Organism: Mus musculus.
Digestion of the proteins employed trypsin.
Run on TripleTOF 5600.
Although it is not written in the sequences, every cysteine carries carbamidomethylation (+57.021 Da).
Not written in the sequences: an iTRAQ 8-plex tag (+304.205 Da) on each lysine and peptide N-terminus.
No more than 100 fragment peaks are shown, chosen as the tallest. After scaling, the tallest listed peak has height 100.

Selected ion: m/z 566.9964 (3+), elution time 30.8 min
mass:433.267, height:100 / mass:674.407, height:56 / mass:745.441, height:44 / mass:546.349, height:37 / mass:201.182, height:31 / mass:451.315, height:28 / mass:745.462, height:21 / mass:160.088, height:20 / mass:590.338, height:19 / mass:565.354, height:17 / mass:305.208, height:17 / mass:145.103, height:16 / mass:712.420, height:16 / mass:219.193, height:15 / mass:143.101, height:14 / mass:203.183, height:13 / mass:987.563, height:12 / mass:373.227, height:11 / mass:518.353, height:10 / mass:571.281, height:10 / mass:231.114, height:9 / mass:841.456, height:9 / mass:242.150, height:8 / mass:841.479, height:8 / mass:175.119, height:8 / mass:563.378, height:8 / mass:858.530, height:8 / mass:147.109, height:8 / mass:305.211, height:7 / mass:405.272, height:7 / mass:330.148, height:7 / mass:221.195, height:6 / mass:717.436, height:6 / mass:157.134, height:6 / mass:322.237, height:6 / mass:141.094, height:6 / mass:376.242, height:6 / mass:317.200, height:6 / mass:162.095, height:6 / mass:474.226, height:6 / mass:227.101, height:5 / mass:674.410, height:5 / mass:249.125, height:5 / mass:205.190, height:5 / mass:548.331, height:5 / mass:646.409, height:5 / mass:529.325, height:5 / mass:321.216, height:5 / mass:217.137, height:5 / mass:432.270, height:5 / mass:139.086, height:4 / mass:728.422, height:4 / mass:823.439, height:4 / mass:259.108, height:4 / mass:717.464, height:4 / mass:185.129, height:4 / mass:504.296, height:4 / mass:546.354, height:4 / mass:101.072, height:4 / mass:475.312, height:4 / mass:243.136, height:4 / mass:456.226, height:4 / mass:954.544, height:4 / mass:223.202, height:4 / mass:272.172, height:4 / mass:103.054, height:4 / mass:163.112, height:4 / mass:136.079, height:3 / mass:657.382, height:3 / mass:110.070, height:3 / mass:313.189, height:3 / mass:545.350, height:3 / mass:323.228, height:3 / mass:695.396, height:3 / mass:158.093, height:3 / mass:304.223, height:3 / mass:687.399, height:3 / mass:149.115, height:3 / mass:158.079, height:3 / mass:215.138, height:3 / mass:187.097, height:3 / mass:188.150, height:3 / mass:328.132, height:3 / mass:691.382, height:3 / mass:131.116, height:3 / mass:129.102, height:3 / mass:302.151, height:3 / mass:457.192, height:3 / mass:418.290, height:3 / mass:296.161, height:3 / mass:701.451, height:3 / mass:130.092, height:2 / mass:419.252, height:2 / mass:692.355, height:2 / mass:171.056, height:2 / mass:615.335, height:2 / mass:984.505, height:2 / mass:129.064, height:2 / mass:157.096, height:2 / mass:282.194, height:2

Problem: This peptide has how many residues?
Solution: It has 9 residues.

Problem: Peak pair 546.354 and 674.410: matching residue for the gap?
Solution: Subtraction gives 128.056, which matches the residue mass of glutamine (Q) (128.059).

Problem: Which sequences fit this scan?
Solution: QLQAIEFNK
Assignment confidence: 99%

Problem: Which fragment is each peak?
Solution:
whole tag: 305.208
a(1): 405.272
b(1): 433.267
y(1): 451.315
y(6)-H2O++: 504.296
a(2): 518.353
b(2)-NH3: 529.325
b(2): 546.354
y(2)-NH3: 548.331
y(2): 565.354
a(3): 646.409
b(3)-NH3: 657.382
b(3): 674.410
y(3)-NH3: 695.396
y(3): 712.420
b(4)-NH3: 728.422
b(4): 745.441
y(4)-H2O: 823.439
y(4): 841.479
b(5): 858.530
y(5): 954.544
b(6): 987.563

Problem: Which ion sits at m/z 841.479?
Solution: Peak m/z 841.479 -> y(4): the last 4 residues (EFNK), charge 1+.